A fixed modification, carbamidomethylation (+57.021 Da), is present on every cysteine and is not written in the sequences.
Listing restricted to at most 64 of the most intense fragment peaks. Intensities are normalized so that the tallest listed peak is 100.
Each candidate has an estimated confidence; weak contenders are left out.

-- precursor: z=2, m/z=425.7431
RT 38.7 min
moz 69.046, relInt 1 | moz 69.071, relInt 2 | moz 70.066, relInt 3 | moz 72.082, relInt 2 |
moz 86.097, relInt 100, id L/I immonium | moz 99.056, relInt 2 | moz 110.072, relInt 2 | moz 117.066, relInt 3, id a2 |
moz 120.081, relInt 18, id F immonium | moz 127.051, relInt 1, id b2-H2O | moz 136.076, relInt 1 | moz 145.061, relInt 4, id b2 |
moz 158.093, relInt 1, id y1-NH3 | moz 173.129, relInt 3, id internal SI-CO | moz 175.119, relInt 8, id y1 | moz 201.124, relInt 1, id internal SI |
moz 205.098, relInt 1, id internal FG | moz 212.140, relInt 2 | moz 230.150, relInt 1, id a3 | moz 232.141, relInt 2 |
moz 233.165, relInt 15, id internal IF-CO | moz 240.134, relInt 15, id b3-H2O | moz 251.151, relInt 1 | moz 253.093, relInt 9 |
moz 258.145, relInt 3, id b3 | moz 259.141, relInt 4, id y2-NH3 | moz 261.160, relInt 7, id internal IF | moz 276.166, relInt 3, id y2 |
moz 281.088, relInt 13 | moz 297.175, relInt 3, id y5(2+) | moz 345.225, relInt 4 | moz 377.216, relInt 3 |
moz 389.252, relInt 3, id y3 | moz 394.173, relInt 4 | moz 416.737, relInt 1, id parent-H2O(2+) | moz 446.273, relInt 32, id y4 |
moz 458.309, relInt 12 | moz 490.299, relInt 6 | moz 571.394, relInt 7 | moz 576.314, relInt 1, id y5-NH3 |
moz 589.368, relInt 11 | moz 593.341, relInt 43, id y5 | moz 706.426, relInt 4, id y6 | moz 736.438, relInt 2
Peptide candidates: {"GSIFGLTR": "near certain, 99%"}
Monoisotopic mass: 849.4709 Da; Bonds covered: 6 of 7; From protein: Glycerol kinase (glpK, Q7MYB6); Observed mass: 849.472 Da

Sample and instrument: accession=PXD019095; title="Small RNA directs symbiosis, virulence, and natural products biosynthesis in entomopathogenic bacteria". Derived from Photorhabdus laumondii. Proteins were proteolysed with trypsin. MS used: Q Exactive.